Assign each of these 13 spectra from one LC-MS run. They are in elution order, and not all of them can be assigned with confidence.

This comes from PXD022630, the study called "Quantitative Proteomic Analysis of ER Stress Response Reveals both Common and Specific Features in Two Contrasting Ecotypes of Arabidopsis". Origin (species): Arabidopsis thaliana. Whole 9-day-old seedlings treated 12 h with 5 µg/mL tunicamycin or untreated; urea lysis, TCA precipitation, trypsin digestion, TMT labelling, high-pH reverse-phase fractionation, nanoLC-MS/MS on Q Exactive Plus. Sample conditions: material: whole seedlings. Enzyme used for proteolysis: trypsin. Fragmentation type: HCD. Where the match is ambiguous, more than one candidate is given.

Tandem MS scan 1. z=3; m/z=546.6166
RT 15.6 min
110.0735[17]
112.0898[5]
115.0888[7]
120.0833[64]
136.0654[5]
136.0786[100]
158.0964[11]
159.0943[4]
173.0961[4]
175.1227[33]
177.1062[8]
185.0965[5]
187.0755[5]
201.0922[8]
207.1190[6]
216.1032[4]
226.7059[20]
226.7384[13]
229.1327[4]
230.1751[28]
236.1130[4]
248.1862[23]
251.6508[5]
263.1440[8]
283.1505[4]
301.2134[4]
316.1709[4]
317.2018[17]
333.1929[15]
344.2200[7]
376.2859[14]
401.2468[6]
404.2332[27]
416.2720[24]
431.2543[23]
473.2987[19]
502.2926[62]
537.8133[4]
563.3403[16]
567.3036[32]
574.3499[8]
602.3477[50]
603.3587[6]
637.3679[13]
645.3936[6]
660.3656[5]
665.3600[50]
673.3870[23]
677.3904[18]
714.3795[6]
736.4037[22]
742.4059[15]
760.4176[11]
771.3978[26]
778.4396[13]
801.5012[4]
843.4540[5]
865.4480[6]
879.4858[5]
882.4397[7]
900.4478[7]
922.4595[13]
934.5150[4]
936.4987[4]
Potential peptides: {"[TMT6plex]-NSAYAEGFYAGTR at M+2": 0.99}
Backbone bonds with an ion: 11 of 12; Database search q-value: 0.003; Stretches of unproven order: G11-T12
Assigned peaks: 112.0898 is imm R-NH3, 120.0833 is imm F, 136.0786 is imm Y, 158.0964 is y1-NH3+, 173.0961 is int. AE-CO, 175.1227 is y1+, 187.0755 is int. EG, 201.0922 is int. AE, 230.1751 is intact tag, 316.1709 is y3-NH3+, 333.1929 is y3+, 344.2200 is b1+, 404.2332 is y4+, 431.2543 is b2+, 502.2926 is b3+, 567.3036 is y5+, 637.3679 is a4+, 665.3600 is b4+, 714.3795 is y6+, 736.4037 is b5+, 771.3978 is y7+, 865.4480 is b6+, 882.4397 is y8-H2O+, 900.4478 is y8+, 922.4595 is b7+

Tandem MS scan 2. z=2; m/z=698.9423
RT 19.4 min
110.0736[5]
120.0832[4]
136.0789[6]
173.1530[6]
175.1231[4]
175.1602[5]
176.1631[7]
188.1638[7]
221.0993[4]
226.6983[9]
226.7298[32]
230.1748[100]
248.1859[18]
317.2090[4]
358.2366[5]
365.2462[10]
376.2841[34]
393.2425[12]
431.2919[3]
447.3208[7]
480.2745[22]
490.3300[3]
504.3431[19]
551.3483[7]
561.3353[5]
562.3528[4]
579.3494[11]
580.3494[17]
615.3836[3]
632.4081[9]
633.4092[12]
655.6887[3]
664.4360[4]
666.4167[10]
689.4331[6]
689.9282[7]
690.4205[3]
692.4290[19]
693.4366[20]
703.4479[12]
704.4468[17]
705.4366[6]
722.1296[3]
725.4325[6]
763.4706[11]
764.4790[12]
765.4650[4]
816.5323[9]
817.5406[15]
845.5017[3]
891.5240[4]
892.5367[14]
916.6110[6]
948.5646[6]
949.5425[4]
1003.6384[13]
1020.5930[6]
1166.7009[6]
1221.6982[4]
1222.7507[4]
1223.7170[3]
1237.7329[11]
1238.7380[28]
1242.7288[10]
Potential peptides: {"[TMT6plex]-YSVLAQGAK[TMT6plex] at M+2": 0.99}
Backbone bonds with an ion: 8 of 8; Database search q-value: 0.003; Stretches of unproven order: none
Assigned peaks: 136.0789 is imm Y, 230.1748 is intact tag, 365.2462 is a1+, 376.2841 is y1+, 393.2425 is b1+, 447.3208 is y2+, 480.2745 is b2+, 504.3431 is y3+, 551.3483 is a3+, 561.3353 is b3-H2O+, 579.3494 is b3+, 580.3494 is b3+ iso1, 615.3836 is y4-NH3+, 632.4081 is y4+, 633.4092 is y4+ iso1, 664.4360 is a4+, 689.4331 is precursor-NH3++, 689.9282 is precursor-NH3++ iso1, 690.4205 is precursor-NH3++ iso2, 692.4290 is b4+, 693.4366 is b4+ iso1, 703.4479 is y5+, 704.4468 is y5+ iso1, 763.4706 is b5+, 764.4790 is b5+ iso1, 816.5323 is y6+, 817.5406 is y6+ iso1, 891.5240 is b6+, 892.5367 is b6+ iso1, 948.5646 is b7+

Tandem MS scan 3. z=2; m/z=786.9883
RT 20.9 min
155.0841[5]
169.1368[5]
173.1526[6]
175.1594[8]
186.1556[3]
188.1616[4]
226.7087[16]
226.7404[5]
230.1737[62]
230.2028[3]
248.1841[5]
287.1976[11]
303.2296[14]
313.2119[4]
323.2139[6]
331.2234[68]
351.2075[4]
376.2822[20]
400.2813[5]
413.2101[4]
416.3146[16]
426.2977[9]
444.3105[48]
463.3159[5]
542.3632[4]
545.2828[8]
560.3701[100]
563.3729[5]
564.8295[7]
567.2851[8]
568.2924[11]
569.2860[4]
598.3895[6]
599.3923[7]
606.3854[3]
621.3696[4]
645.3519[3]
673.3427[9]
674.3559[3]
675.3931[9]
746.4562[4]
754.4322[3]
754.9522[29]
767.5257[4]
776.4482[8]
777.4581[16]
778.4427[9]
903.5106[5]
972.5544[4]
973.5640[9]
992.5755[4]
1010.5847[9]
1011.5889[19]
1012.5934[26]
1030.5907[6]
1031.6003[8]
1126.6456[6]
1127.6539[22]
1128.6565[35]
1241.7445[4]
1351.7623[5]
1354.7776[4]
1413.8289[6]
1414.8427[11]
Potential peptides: {"[TMT6plex]-TLPGPVTDPSK[TMT6plex] at M+3": 0.99}
Backbone bonds with an ion: 8 of 10; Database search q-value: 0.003; Stretches of unproven order: P3-G4, P5-V6
Assigned peaks: 155.0841 is int. PG, 230.1737 is intact tag, 303.2296 is a1+, 331.2234 is b1+, 351.2075 is int. PGPV, 376.2822 is y1+, 413.2101 is int. PVTD, 416.3146 is a2+, 426.2977 is b2-H2O+, 444.3105 is b2+, 463.3159 is y2+, 542.3632 is y3-H2O+, 560.3701 is y3+, 567.2851 is int. PGPVTD, 568.2924 is int. PGPVTD iso1, 569.2860 is int. PGPVTD iso2, 598.3895 is b4+, 599.3923 is b4+ iso1, 675.3931 is y4+, 776.4482 is y5+, 777.4581 is y5+ iso1, 992.5755 is b8-H2O+, 1010.5847 is b8+, 1011.5889 is y8-H2O+, 1012.5934 is y8-H2O+ iso1, 1126.6456 is y9+, 1127.6539 is y9+ iso1, 1128.6565 is y9+ iso2

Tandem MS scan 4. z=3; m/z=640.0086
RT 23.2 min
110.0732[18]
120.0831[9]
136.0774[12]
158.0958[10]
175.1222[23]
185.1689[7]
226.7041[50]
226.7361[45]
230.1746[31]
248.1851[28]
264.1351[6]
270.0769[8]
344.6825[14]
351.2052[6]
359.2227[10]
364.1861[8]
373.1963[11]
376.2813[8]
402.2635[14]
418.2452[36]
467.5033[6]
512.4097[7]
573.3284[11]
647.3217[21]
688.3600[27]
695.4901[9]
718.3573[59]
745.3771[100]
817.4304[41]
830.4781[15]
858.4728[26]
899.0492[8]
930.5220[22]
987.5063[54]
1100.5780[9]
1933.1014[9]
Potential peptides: {"[TMT6plex]-TAGNDGLELVANDSGVR at M+1": 0.99}
Backbone bonds with an ion: 11 of 16; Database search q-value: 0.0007; Stretches of unproven order: T1-A2, G3-N4, N12-D13, S14-V16
Assigned peaks: 158.0958 is y1-NH3+, 175.1222 is y1+, 230.1746 is intact tag, 402.2635 is b2+, 418.2452 is y4+, 573.3284 is b4+, 647.3217 is y6+, 688.3600 is b5+, 718.3573 is y7+, 745.3771 is b6+, 817.4304 is y8+, 830.4781 is a7+, 858.4728 is b7+, 930.5220 is y9+, 987.5063 is b8+, 1100.5780 is b9+

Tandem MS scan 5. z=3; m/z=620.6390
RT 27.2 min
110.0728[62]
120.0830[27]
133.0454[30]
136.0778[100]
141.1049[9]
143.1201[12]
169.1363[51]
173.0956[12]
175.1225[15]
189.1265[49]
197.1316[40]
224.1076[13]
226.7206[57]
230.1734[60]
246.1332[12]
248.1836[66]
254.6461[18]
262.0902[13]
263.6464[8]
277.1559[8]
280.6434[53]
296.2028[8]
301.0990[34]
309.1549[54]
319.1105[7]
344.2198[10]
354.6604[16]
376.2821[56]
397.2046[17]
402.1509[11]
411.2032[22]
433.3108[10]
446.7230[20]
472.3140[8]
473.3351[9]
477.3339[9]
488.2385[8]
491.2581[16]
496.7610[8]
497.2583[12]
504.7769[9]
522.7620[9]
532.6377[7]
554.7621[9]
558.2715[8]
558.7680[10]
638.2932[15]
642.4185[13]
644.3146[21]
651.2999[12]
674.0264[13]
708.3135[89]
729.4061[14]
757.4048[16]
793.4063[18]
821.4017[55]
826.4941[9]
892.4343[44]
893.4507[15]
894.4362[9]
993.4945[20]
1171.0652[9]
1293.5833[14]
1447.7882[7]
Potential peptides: {"[TMT6plex]-NM[Oxidation]C[Carbamidomethyl]GIATC[Carbamidomethyl]ASYPVVA at M+1": 0.99}
Backbone bonds with an ion: 8 of 14; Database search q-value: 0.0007; Stretches of unproven order: C8-V13, V14-A15
Assigned peaks: 133.0454 is imm C(cam), 136.0778 is imm Y, 189.1265 is y2+, 230.1734 is intact tag, 296.2028 is int. PVV, 301.0990 is int. C[Carbamidomethyl]AS-H2O, 319.1105 is int. C[Carbamidomethyl]AS, 344.2198 is b1+, 491.2581 is b2+, 644.3146 is b4-CH4SO+, 651.2999 is b3+, 708.3135 is b4+, 757.4048 is b5-CH4SO+, 793.4063 is a5+, 821.4017 is b5+, 892.4343 is b6+, 893.4507 is b6+ iso1, 993.4945 is b7+, 1293.5833 is b10-H2O+

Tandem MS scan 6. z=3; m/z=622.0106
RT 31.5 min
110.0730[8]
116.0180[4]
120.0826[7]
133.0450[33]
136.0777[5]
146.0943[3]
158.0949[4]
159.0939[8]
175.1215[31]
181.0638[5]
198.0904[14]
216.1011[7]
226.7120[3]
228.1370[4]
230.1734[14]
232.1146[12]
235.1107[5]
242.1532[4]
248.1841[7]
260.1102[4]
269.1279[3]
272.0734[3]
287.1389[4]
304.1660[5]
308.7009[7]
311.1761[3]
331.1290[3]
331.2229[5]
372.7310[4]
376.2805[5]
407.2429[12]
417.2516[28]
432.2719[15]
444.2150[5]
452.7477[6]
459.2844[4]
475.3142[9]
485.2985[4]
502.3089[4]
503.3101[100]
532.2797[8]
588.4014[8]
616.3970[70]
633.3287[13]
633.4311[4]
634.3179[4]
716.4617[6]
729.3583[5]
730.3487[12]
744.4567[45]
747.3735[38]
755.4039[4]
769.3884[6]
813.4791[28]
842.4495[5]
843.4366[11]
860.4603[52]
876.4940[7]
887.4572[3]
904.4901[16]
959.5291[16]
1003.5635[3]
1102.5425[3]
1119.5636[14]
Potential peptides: {"[TMT6plex]-TTALQC[Carbamidomethyl]VLNTDIER at M+1": 0.99}
Backbone bonds with an ion: 13 of 13; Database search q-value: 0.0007; Stretches of unproven order: none
Assigned peaks: 133.0450 is imm C(cam), 158.0949 is y1-NH3+, 175.1215 is y1+, 198.0904 is int. NT-H2O, 216.1011 is int. NT, 228.1370 is int. LN, 230.1734 is intact tag, 232.1146 is int. C[Carbamidomethyl]V-CO, 242.1532 is int. LQ, 260.1102 is int. C[Carbamidomethyl]V, 287.1389 is y2-NH3+, 304.1660 is y2+, 331.1290 is int. NTD, 331.2229 is b1+, 417.2516 is y3+, 432.2719 is b2+, 444.2150 is int. LNTD, 475.3142 is a3+, 485.2985 is b3-H2O+, 503.3101 is b3+, 532.2797 is y4+, 588.4014 is a4+, 616.3970 is b4+, 633.3287 is y5+, 716.4617 is a5+, 729.3583 is y6-H2O+, 730.3487 is y6-NH3+, 744.4567 is b5+, 747.3735 is y6+, 842.4495 is y7-H2O+, 843.4366 is y7-NH3+, 860.4603 is y7+, 876.4940 is a6+, 887.4572 is b6-NH3+, 904.4901 is b6+, 959.5291 is y8+, 1003.5635 is b7+, 1102.5425 is y9-NH3+, 1119.5636 is y9+

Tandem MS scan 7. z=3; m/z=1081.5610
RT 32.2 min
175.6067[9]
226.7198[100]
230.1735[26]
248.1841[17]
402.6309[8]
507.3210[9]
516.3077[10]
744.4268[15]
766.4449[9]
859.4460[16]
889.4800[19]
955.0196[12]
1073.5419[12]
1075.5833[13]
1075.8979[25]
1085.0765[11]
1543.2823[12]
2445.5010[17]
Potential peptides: {"[TMT6plex]-ATNIDDVDK[TMT6plex]TMDEINEQTENMK[TMT6plex] at M+1": 0.85, "another sequence or form": 0.15}
Backbone bonds with an ion: 7 of 21; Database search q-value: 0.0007; Stretches of unproven order: A1-N3, I4-D5, V7-D8, K9-T10, M11-D12, E13-N20, M21-K22
Assigned peaks: 230.1735 is intact tag, 507.3210 is y2+, 516.3077 is b3+, 744.4268 is b5+, 766.4449 is b10++, 859.4460 is b6+, 889.4800 is b12++, 1073.5419 is b8+, 1075.5833 is precursor-NH3+++, 1085.0765 is y14++

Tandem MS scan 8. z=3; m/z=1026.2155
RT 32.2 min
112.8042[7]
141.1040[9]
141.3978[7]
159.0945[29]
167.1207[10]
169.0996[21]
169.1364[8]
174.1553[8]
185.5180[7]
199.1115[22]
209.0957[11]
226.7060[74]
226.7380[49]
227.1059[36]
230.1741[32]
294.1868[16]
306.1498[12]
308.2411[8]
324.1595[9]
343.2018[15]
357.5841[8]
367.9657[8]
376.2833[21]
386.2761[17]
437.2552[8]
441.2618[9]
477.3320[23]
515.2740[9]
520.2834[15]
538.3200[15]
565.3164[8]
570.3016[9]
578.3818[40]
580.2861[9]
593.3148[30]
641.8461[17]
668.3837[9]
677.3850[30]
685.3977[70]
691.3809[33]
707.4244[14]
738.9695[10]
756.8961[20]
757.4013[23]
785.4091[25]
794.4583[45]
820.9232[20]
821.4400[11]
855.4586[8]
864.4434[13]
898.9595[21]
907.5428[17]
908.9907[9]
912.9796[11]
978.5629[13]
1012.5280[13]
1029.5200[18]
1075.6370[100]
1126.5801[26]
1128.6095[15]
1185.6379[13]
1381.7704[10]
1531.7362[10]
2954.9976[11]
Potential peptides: {"[TMT6plex]-RPSN[Deamidated]GASEVGPVMGASSWPALSETTK[TMT6plex] at M+1": 0.90}
Backbone bonds with an ion: 19 of 25; Stretches of unproven order: P2-N4, G5-E8, S17-W18
Assigned peaks: 141.1040 is int. PA-CO, 159.0945 is imm W, 169.0996 is int. PA, 230.1741 is intact tag, 343.2018 is b4++, 376.2833 is y1+, 386.2761 is b1+, 477.3320 is y2+, 515.2740 is b8++, 538.3200 is y8++, 578.3818 is y3+, 593.3148 is b10++, 641.8461 is b11++, 668.3837 is b4-NH3+, 685.3977 is b4+, 691.3809 is b12++, 707.4244 is y4+, 756.8961 is b13++, 757.4013 is b13++ iso1, 785.4091 is b14++, 794.4583 is y5+, 820.9232 is b15++, 855.4586 is b16-H2O++, 864.4434 is b16++, 898.9595 is b17-H2O++, 907.5428 is y6+, 978.5629 is y7+, 1012.5280 is b8-NH3+, 1029.5200 is b8+, 1075.6370 is y8+, 1128.6095 is b9+, 1185.6379 is b10+, 1381.7704 is b12+

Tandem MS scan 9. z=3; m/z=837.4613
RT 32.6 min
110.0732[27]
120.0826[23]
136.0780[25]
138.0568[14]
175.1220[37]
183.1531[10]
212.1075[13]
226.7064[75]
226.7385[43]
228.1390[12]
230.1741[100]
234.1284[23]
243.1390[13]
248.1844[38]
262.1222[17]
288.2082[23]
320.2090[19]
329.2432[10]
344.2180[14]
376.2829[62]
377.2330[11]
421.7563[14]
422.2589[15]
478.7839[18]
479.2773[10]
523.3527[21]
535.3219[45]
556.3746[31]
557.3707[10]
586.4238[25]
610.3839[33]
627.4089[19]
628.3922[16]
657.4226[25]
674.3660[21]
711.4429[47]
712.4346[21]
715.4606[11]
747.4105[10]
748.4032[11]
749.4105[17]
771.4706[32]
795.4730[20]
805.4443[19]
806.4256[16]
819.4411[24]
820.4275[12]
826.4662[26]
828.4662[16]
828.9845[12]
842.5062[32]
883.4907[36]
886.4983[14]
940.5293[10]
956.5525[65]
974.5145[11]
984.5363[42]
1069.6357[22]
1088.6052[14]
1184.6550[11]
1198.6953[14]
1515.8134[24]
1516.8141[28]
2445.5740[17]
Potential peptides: {"[TMT6plex]-VNLTNANLEGATVTGN[Deamidated]TSFK[TMT6plex]": 0.98}
Backbone bonds with an ion: 16 of 19; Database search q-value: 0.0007; Stretches of unproven order: N2-L3, G10-A11, T12-V13
Assigned peaks: 120.0826 is imm F, 230.1741 is intact tag, 329.2432 is b1+, 376.2829 is y1+, 523.3527 is y2+, 556.3746 is b3+, 557.3707 is b3+ iso1, 610.3839 is y3+, 657.4226 is b4+, 711.4429 is y4+, 712.4346 is y4+ iso1, 771.4706 is b5+, 826.4662 is y5+, 842.5062 is b6+, 883.4907 is y6+, 956.5525 is b7+, 984.5363 is y7+, 1069.6357 is b8+, 1184.6550 is y9+, 1198.6953 is b9+

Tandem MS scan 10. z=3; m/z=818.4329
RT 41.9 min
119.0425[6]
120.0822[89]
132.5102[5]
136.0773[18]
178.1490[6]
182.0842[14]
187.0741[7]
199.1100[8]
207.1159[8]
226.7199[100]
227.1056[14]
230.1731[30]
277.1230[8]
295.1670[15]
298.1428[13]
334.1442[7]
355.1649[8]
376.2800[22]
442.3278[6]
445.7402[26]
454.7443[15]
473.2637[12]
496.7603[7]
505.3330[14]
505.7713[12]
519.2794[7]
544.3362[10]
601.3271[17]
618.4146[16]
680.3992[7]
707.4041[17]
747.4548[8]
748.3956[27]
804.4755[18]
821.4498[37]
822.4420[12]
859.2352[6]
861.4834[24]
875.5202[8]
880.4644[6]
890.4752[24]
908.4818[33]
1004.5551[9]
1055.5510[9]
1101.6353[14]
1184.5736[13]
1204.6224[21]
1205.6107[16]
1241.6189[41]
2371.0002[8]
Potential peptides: {"[TMT6plex]-QDQFLLDDFPEAGEIEK[TMT6plex] at M+1": 0.99}
Backbone bonds with an ion: 13 of 16; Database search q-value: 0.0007; Stretches of unproven order: Q1-D2, L6-D8
Assigned peaks: 120.0822 is imm F, 230.1731 is intact tag, 298.1428 is int. PEA, 355.1649 is int. PEAG, 376.2800 is y1+, 473.2637 is b2+, 505.3330 is y2+, 601.3271 is b3+, 618.4146 is y3+, 747.4548 is y4+, 748.3956 is b4+, 804.4755 is y5+, 861.4834 is b5+, 875.5202 is y6+, 1004.5551 is y7+, 1101.6353 is y8+, 1204.6224 is b8+, 1205.6107 is b8+ iso1

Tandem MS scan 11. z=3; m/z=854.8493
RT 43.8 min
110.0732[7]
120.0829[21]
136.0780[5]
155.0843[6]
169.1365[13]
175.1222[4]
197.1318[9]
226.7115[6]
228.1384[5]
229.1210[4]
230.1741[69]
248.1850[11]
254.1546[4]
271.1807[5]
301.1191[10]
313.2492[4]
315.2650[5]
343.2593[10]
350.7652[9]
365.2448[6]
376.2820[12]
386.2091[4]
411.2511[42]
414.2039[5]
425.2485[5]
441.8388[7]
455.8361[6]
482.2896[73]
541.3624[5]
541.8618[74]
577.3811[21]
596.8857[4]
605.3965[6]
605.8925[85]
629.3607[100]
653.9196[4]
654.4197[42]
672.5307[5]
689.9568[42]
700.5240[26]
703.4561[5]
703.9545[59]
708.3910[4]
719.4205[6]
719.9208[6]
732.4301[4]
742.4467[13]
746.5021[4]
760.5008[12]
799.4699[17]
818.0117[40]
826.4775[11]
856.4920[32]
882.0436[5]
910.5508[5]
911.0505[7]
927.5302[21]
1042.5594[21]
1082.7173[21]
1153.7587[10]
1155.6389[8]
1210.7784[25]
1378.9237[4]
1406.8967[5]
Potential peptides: {"[TMT6plex]-LK[TMT6plex]PIGDAGPVIDAGGIFAYAR at M+3": 0.70, "[TMT6plex]-LK[TMT6plex]PLGDAGPVIDAGGIFAYAR at M+3": 0.25}
Assigned peaks for the first candidate: 120.0829 is imm F, 136.0780 is imm Y, 155.0843 is int. GP, 169.1365 is int. PV-CO, 175.1222 is y1+, 197.1318 is int. PV, 228.1384 is int. GGI, 229.1210 is int. ID, 230.1741 is intact tag, 254.1546 is int. GPV, 301.1191 is int. GDAG, 315.2650 is a1+, 343.2593 is b1+, 350.7652 is b2++, 425.2485 is int. PVID, 455.8361 is b4++, 541.8618 is b6++, 577.3811 is b7++, 596.8857 is b8-H2O++, 605.8925 is b8++, 654.4197 is b9++, 672.5307 is a2+, 700.5240 is b2+, 703.9545 is b10++, 760.5008 is b11++, 818.0117 is b12++, 882.0436 is b14++, 910.5508 is b15++, 911.0505 is b15++ iso1, 1082.7173 is b6+, 1153.7587 is b7+, 1210.7784 is b8+, 1378.9237 is a10+, 1406.8967 is b10+

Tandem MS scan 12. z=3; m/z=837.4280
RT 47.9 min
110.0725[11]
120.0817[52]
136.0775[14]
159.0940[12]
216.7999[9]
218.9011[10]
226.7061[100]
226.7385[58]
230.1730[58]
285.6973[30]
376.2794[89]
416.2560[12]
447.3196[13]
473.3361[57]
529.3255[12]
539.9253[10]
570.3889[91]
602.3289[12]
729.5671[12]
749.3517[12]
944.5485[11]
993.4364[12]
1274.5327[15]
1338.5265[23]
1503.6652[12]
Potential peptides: {"[TMT6plex]-WGEM[Oxidation]DEDDDLDFLLPPK[TMT6plex] at M+1": 0.99}
Backbone bonds with an ion: 8 of 16; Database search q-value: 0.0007; Stretches of unproven order: G2-E3, D5-E6, L10-L14
Assigned peaks: 120.0817 is imm F, 159.0940 is imm W, 230.1730 is intact tag, 285.6973 is y3++, 376.2794 is y1+, 416.2560 is b1+, 473.3361 is y2+, 570.3889 is y3+, 602.3289 is b3+, 749.3517 is b4+, 993.4364 is b6+, 1274.5327 is b9-CH4SO+, 1338.5265 is b9+

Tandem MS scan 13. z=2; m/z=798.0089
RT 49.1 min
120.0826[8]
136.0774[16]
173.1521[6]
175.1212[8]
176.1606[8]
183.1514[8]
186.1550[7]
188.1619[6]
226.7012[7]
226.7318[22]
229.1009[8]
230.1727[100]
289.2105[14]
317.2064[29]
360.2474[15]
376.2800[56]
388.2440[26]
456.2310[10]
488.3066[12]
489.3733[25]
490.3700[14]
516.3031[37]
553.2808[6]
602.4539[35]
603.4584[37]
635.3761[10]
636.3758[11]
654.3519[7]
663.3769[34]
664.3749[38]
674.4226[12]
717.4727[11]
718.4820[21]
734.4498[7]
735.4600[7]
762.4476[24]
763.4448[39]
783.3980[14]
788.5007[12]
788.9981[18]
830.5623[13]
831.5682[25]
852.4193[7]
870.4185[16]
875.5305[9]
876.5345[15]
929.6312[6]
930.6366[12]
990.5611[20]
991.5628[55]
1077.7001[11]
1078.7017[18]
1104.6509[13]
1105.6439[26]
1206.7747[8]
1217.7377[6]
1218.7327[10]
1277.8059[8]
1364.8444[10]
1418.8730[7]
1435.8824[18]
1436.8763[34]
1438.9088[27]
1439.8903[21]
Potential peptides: {"[TMT6plex]-SAQFVLDLLK[TMT6plex] at M+3": 0.99}
Backbone bonds with an ion: 9 of 9; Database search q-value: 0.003; Stretches of unproven order: none
Assigned peaks: 120.0826 is imm F, 230.1727 is intact tag, 289.2105 is a1+, 317.2064 is b1+, 360.2474 is a2+, 376.2800 is y1+, 388.2440 is b2+, 488.3066 is a3+, 489.3733 is y2+, 490.3700 is y2+ iso1, 516.3031 is b3+, 602.4539 is y3+, 603.4584 is y3+ iso1, 635.3761 is a4+, 636.3758 is a4+ iso1, 663.3769 is b4+, 664.3749 is b4+ iso1, 717.4727 is y4+, 718.4820 is y4+ iso1, 734.4498 is a5+, 735.4600 is a5+ iso1, 762.4476 is b5+, 763.4448 is b5+ iso1, 830.5623 is y5+, 831.5682 is y5+ iso1, 875.5305 is b6+, 876.5345 is b6+ iso1, 929.6312 is y6+, 930.6366 is y6+ iso1, 990.5611 is b7+, 991.5628 is b7+ iso1